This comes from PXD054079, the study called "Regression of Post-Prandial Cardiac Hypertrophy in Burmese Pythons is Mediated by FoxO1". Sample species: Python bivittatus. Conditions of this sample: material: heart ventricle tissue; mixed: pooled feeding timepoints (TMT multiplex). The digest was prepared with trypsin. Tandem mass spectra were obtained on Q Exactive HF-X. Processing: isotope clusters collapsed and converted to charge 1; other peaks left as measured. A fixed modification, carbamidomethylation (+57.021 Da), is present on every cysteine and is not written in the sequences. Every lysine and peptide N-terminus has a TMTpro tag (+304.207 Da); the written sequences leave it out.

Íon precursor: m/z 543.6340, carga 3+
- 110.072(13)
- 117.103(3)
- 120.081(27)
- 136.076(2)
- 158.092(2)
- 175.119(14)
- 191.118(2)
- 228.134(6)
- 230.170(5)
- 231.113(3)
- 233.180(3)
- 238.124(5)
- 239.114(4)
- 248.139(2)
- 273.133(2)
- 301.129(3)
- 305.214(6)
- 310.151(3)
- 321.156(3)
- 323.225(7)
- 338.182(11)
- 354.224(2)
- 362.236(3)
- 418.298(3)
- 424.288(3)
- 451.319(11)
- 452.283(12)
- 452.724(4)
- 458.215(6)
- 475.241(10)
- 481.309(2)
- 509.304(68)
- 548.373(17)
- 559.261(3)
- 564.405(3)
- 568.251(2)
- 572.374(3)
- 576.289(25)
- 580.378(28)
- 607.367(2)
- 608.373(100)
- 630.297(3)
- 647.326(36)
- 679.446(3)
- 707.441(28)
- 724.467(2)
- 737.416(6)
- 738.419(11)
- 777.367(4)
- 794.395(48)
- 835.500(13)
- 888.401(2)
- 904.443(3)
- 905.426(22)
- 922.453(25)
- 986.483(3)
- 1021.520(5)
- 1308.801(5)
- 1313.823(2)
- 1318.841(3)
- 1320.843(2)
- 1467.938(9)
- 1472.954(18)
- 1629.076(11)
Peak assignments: [(175.119, "y1 +R"), (338.182, "y2 +Y"), (475.241, "y3 +H"), (238.124, "y3²⁺"), (576.289, "y4 +T"), (647.326, "y5 +A"), (794.395, "y6 +F"), (922.453, "y7 +Q"), (1021.520, "y8 +V"), (452.283, "b1 +F"), (509.304, "b2 +G"), (608.373, "b3 +V"), (707.441, "b4 +V"), (835.500, "b5 +Q"), (158.092, "y1-NH3"), (321.156, "y2-NH3"), (458.215, "y3-NH3"), (559.261, "y4-NH3"), (630.297, "y5-NH3"), (777.367, "y6-NH3"), (904.443, "y7-H2O"), (905.426, "y7-NH3"), (452.724, "y7-H2O²⁺"), (424.288, "a1"), (481.309, "a2"), (580.378, "a3"), (679.446, "a4"), (228.134, "VQ internal"), (239.114, "TH internal"), (273.133, "HY-CO internal"), (301.129, "HY internal"), (310.151, "ATH internal"), (110.072, "imm. H"), (120.081, "imm. F"), (136.076, "imm. Y"), (305.214, "tag ion")]
ID: FGVVQFATHYR (99%)
Modifications: only the fixed ones
Theoretical neutral mass: 1627.8796 Da
Precursor error: +0.4 ppm
Matched intensity: 79%
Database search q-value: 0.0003
Organism: Python bivittatus
Neutral mass: 1627.880 Da
Stretches of unproven order: none